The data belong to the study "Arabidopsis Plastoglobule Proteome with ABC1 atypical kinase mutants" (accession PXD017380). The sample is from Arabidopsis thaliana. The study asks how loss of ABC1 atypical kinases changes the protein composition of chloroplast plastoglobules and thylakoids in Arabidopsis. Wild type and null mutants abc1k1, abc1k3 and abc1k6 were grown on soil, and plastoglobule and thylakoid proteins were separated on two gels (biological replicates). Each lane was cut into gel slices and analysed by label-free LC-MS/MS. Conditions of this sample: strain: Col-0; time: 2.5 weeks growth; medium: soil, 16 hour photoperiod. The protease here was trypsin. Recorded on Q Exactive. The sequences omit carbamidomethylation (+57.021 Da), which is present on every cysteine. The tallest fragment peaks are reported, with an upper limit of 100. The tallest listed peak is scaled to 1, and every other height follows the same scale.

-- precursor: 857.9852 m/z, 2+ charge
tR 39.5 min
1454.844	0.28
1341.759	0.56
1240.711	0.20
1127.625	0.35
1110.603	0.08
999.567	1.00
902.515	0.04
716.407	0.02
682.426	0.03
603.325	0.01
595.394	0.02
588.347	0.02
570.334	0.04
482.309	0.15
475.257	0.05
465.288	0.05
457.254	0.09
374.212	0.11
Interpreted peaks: 482.309: y4, 595.394: y5 +I, 682.426: y6 +S, 902.515: y8 +GY, 999.567: y9 +P, 1127.625: y10 +Q, 1240.711: y11 +L, 1341.759: y12 +T, 1454.844: y13 +I, 374.212: b3 +M[Oxidation]II, 475.257: b4 +T, 588.347: b5 +L, 716.407: b6 +Q, 465.288: y4-17, 1110.603: y10-17, 457.254: b4-18, 570.334: b5-18
Peptide matches:
1. M[Oxidation]IITLQPGYSIPPLR (confidence 0.99)
Formula: C79H131N19O21S; Monoisotopic mass: 1713.9488 Da; Precursor error: +4.1 ppm; Matched intensity: 100%; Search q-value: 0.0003; Observed mass: 1713.956 Da; Order taken from the database: M1-I2, G8-Y9, P12-R15